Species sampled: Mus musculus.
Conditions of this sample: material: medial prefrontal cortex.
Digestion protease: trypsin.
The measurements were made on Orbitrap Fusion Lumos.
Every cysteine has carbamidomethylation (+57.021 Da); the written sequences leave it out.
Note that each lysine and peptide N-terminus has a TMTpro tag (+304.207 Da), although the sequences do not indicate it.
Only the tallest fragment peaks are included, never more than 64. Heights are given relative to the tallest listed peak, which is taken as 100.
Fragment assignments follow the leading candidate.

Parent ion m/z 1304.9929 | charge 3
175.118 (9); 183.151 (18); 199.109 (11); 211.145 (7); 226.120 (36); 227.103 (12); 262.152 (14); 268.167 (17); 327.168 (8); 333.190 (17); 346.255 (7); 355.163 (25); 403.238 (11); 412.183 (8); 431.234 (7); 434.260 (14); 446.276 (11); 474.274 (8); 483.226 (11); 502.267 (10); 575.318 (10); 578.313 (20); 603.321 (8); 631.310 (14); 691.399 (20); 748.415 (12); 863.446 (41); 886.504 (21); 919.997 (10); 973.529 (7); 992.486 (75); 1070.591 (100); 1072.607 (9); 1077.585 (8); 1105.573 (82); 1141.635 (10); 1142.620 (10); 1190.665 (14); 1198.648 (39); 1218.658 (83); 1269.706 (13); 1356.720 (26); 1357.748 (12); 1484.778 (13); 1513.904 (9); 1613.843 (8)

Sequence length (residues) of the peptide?
The peptide is 36 residues long.

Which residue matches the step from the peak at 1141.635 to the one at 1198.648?
The observed gap, 57.013, agrees with the residue mass of glycine (G), 57.021.

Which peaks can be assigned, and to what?
175.12 y1 +R, 262.15 y2 +S, 333.19 y3 +A, 446.28 y4 +L, 575.32 y5 +E, 886.50 y8 +PTL, 973.53 y9 +S, 1070.59 y10 +P, 1141.64 y11 +A, 1198.65 y12 +G, 1356.72 y14 +SA, 1484.78 y16 +GA, 434.26 b1 +E, 578.31 b3 +GS, 691.40 b4 +L, 748.42 b5 +G, 863.45 b6 +D, 992.49 b7 +E, 1105.57 b8 +L, 1218.66 b9 +L, 1077.59 a8, 1190.67 a9, 183.15 LP-CO internal, 199.11 PT internal, 211.15 LP internal, 226.12 PQ internal, 227.10 EP internal, 268.17 PLG internal, 355.16 EPQ internal, 412.18 PQEG internal, 431.23 PLGY internal, 483.23 PQEGA internal, 502.27 PLGYA internal, 631.31 PLGYAE internal

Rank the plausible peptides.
{"EGSLGDELLPLGYAEPEPQEGASAGAPSPTLELASR": 0.90}